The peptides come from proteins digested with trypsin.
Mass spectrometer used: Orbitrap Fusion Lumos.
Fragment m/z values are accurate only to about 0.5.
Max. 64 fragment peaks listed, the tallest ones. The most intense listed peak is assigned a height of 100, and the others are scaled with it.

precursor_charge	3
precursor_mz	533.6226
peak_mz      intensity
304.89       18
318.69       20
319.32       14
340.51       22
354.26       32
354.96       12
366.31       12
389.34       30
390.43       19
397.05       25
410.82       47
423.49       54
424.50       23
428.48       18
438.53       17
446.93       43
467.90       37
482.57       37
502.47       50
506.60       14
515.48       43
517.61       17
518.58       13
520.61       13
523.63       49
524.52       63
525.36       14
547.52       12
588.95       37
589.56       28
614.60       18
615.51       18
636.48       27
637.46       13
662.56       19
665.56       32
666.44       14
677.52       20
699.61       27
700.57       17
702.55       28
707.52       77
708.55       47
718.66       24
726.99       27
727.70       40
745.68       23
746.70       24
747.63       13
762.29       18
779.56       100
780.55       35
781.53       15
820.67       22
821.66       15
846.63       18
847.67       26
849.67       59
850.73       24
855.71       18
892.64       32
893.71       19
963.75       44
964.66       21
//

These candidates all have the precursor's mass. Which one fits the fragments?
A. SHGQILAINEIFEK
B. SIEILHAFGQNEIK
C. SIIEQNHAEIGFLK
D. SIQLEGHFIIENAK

Best fit: A

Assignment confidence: 99%
Matched peaks:
- 354.26: b7(2+)
- 410.82: b8(2+)
- 423.49: y3
- 446.93: y7(2+)
- 467.90: b9(2+)
- 482.57: y8(2+)
- 588.95: b11(2+)
- 636.48: b6
- 637.46: b6 13C
- 662.56: b12(2+)
- 665.56: y5
- 666.44: y5 13C
- 707.52: b7
- 726.99: b13(2+)
- 779.56: y6
- 780.55: y6 13C
- 820.67: b8
- 821.66: b8 13C
- 892.64: y7
- 893.71: y7 13C
- 963.75: y8
- 964.66: y8 13C